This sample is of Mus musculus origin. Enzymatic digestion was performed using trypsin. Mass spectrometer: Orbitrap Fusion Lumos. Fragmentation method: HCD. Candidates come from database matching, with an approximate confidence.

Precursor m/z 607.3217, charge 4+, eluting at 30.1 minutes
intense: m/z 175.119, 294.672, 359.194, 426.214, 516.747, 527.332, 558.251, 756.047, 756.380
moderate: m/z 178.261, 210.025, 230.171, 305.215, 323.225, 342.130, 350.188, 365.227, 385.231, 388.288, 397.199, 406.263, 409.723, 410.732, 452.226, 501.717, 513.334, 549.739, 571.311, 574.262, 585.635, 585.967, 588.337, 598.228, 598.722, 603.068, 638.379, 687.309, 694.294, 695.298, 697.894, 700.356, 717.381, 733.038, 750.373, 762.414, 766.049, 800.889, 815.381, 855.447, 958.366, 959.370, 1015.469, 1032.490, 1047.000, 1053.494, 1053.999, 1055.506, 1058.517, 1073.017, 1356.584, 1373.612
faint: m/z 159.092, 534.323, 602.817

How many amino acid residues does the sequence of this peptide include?
Length: 15 residues.

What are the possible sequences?
(+304.21)-TQSK(+304.21)PEDEADEWARR
Assignment confidence: 99%
Other possibilities: none close

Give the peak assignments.
175.119 is y1; 588.337 is y4; 294.672 is y4 2+; 717.381 is y5; 359.194 is y5 2+; 452.226 is y7 2+; 1032.490 is y8; 516.747 is y8 2+; 574.262 is y9 2+; 1373.612 is y11; 687.309 is y11 2+; 406.263 is b1; 534.323 is b2; 527.332 is b4 2+; 697.894 is b7 2+; 762.414 is b8 2+; 855.447 is b10 2+; 385.231 is y3-NH3; 571.311 is y4-NH3; 700.356 is y5-NH3; 350.188 is y5-H2O 2+; 815.381 is y6-NH3; 1015.469 is y8-NH3; 1356.584 is y11-NH3; 602.817 is parent-H2O 4+; 603.068 is parent-NH3 4+; 342.130 is int. PED; 159.092 is immonium W; 305.215 is whole tag